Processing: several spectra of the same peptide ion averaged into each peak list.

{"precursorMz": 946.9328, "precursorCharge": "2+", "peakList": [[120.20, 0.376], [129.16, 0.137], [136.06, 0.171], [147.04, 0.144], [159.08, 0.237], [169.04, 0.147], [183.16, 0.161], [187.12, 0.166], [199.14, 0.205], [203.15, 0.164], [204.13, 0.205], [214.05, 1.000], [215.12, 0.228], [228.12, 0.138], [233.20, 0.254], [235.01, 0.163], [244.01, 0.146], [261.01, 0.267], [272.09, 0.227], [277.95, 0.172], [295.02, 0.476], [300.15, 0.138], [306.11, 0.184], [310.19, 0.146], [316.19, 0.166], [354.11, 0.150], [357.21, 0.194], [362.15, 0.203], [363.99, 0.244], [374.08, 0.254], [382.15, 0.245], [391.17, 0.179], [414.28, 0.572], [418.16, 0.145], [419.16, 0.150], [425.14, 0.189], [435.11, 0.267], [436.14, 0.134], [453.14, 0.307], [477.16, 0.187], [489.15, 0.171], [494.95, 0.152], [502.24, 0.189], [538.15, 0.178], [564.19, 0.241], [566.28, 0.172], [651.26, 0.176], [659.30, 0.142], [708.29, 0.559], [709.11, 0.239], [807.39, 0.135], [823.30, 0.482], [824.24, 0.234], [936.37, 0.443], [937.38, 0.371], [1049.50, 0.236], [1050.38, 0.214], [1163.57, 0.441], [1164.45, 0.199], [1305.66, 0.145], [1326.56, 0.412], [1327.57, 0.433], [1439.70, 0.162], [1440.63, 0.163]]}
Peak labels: 129.16 [y1-H2O] | 136.06 [imm. Y] | 147.04 [y1] | 295.02 [b2] | 354.11 [a3] | 362.15 [y3] | 382.15 [b3] | 425.14 [a4] | 435.11 [b4-H2O] | 453.14 [b4] | 477.16 [y4] | 538.15 [a5] | 564.19 [y5] | 566.28 [b5] | 651.26 [y6] | 708.29 [y7] | 709.11 [y7+i] | 823.30 [y8] | 824.24 [y8+i] | 936.37 [y9] | 1049.50 [y10] | 1164.45 [y11] | 1327.57 [y12] | 1440.63 [y13]
Call: FM(+15.99)SALYN(+0.98)LLDGSSDNTK
Confidence: 99%
Modifications: oxidation on M2 and deamidation on N7
Monoisotopic mass: 1891.8510 Da
Intensity explained: 40%
Order not fixed by the main ion series: F1-M2, N15-T16

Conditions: Species sampled: Zea mays. Precursors were fragmented using HCD. The fragment scans are low resolution (about ±0.5 m/z).